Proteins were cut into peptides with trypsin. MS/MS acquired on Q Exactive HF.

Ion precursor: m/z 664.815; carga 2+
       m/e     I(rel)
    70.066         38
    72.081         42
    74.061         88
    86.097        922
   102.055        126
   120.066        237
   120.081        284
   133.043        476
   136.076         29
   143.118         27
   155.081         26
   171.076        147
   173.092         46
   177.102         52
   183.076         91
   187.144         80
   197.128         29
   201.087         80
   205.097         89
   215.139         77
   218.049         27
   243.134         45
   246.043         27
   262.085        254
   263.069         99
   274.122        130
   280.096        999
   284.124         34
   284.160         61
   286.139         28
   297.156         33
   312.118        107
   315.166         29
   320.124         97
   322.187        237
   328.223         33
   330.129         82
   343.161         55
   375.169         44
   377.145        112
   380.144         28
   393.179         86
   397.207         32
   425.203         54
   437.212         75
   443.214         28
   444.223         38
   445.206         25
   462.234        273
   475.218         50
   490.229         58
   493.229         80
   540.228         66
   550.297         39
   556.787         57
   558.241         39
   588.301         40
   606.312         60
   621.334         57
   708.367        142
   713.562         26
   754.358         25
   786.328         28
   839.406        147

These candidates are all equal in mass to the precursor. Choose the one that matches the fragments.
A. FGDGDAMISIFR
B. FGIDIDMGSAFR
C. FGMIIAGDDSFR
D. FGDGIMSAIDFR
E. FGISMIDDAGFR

The peptide is FGDGIMSAIDFR (D). Matched fragment ions of the b and y series: 4 for A, 2 for B, 2 for C, 10 for D and 2 for E.

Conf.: 90%
Peaks accounted for: 86.097 Imm-L/I; 120.081 Imm-F; 177.102 a2+; 205.097 b2+; 286.139 internal DGI; 320.124 b3+; 322.187 y2+; 343.161 internal GDGI; 377.145 b4+; 437.212 y3+; 462.234 a5+; 490.229 b5+; 550.297 y4+; 621.334 y5+; 708.367 y6+; 839.406 y7+